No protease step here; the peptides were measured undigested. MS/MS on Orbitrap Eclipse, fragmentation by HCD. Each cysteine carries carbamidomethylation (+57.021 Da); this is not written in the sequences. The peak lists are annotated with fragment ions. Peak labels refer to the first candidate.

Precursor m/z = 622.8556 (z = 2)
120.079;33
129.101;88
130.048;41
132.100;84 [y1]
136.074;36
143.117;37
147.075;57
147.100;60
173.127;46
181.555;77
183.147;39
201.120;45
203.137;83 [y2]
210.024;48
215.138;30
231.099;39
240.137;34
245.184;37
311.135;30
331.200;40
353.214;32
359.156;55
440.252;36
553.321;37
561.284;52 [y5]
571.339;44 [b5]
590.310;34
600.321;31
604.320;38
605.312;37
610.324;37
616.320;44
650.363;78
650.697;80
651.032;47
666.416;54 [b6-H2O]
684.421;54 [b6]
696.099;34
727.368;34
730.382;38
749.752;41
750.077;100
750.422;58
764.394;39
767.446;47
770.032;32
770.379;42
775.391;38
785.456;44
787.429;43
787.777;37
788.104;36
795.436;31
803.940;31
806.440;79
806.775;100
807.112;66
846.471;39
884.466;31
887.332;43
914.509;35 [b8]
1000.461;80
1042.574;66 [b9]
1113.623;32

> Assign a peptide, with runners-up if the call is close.
1) EKSILLTEQAL [99%]

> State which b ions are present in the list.
b5, b6, b8 and b9.

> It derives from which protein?
Extracellular glycoprotein lacritin (LACRT, Q9GZZ8), residues 89 to 99.